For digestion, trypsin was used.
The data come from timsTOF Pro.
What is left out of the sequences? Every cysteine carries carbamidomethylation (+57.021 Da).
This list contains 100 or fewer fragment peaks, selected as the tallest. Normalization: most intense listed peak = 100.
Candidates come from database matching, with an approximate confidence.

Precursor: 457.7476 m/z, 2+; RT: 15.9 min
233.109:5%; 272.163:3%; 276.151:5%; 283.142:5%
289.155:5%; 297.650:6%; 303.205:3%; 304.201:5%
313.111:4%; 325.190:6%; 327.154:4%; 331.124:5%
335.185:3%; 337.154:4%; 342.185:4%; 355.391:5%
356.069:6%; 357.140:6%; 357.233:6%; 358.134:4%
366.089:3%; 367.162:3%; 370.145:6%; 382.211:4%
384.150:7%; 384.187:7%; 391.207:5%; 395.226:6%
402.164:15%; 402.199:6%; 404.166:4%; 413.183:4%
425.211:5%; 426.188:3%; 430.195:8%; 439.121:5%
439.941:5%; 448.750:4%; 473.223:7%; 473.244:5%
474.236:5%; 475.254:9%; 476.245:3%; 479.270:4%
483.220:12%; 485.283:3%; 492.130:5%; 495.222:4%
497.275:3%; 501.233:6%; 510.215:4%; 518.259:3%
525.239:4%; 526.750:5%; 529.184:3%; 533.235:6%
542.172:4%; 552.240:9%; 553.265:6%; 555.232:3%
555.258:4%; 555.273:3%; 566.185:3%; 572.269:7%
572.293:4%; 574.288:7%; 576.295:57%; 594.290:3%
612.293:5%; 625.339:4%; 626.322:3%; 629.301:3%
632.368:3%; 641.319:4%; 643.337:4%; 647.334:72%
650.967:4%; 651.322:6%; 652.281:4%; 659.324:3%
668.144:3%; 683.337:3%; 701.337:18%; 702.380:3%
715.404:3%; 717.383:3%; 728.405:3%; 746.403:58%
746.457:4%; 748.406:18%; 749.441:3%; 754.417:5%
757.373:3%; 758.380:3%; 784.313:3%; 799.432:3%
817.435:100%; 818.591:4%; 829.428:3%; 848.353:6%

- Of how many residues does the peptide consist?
  Residues: 10.

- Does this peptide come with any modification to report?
  None to report.

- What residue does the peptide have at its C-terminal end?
  The residue is lysine (K).

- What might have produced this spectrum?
  PAVATGDGVK - secure

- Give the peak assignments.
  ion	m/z
y3	303.205
TGDG internal	331.124
prec-H2O^2+	448.750
y5	475.254
b6-H2O	479.270
b6	497.275
y6	576.295
b7-H2O	594.290
b7	612.293
y7	647.334
b8-H2O	651.322
y8-H2O	728.405
y8	746.403
y9-H2O	799.432
y9	817.435

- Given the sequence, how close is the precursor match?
  Theoretical m/z 457.7507; mass error -6.8 ppm.

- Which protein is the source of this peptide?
  Outer membrane protein (CCNA_03609, A0A0H3CCM9), residues 379 to 388.

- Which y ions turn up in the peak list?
  y3, y5, y6, y7, y8 and y9.